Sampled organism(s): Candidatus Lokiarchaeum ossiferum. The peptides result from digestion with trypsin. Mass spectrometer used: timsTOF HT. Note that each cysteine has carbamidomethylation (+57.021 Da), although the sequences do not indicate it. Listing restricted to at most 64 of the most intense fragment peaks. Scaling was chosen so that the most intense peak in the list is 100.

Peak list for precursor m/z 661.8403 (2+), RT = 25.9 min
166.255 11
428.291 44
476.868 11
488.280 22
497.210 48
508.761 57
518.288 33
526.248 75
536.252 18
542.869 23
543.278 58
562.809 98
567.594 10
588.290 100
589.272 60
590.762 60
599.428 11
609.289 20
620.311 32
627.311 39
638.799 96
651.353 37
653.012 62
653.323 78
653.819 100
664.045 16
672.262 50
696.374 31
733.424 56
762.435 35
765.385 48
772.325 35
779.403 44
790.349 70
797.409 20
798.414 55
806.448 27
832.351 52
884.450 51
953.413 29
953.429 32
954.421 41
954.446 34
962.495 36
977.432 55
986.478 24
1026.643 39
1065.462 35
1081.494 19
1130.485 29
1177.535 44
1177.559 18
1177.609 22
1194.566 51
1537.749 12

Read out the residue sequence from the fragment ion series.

Precursor (2+) at m/z 661.8403: neutral mass 1321.666 Da.

y ladder from the C-terminus, baseline water + proton = 19.018:
y(n) 526.248: +507.230 = an open gap
y(n) 790.349: +264.101 = a gap that could be T + Y
y(n) 953.429: +163.080 = Y
y(n) 1081.494: +128.065 = Q
y(n) 1194.566: +113.072 = L/I
Gap from the last y ion to MH+: 128.11 = K

We read the b series from the N-terminus, starting from a proton (1.007):
b(n) 696.374: +695.367 = an open gap
b(n) 797.409: +101.035 = T
b(n) 884.450: +87.041 = S
From the last b ion up to MH+ less water: 420.21 = an open gap

Across the two ladders, b 696.374 to the complement of y 790.349: 163.04 = Y

Partial sequence: KLQYYTS[420.21]. L stands for leucine or isoleucine, which have the same mass.

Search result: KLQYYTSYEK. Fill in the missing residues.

Gap 420.21 -> YEK (420.201)
Whole peptide: calculated 1321.655 Da, measured 1321.666.

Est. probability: 99%
Peak labels: 653.819 = precursor-NH3++ 13C; 653.323 = precursor-NH3++; 526.248 = y_4; 790.349 = y_6; 589.272 = y_9-NH3++; 884.450 = b_7; 1194.566 = y_9; 779.403 = b_6-H2O; 1177.535 = y_9-NH3; 953.429 = y_7; 696.374 = b_5; 609.289 = y_5-H2O; 797.409 = b_6; 1081.494 = y_8